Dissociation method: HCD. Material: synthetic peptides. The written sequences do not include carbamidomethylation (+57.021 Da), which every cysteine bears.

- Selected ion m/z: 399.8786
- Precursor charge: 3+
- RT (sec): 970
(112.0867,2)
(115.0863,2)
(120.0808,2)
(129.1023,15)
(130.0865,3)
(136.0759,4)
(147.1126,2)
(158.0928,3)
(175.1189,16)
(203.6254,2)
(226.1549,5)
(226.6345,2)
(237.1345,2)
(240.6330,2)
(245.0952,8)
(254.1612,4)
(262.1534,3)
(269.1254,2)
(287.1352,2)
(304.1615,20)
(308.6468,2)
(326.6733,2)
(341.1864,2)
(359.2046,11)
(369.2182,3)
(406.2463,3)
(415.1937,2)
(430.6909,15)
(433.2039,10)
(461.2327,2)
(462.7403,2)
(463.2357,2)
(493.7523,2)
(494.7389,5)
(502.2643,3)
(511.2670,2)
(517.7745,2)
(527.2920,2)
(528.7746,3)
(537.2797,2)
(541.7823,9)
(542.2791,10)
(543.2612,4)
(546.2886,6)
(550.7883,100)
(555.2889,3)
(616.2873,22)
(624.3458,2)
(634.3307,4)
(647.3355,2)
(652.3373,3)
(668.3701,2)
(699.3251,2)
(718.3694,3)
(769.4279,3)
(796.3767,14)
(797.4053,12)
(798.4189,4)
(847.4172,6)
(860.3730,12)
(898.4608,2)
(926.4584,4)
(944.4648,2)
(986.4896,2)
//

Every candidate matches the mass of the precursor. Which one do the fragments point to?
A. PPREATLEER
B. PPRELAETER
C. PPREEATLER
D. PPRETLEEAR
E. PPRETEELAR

PPREATLEER (A). Count the b and y ions that match: 12 for A, 7 for B, 7 for C, 6 for D and 6 for E.

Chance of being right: 0.99
Ion assignments: [(175.12, "y1"), (304.16, "y2"), (433.20, "y3"), (546.29, "y4"), (647.34, "y5"), (718.37, "y6"), (847.42, "y7"), (502.26, "y8++"), (550.79, "y9++"), (240.63, "b4++"), (652.34, "b6"), (326.67, "b6++"), (158.09, "y1-NH3"), (287.14, "y2-NH3"), (415.19, "y3-H2O"), (986.49, "y8-NH3"), (493.75, "y8-NH3++"), (541.78, "y9-H2O++"), (542.28, "y9-NH3++"), (463.24, "b4-NH3"), (634.33, "b6-H2O"), (624.35, "a6"), (254.16, "PR internal"), (555.29, "PREAT internal"), (668.37, "PREATL internal"), (112.09, "imm. R-NH3")]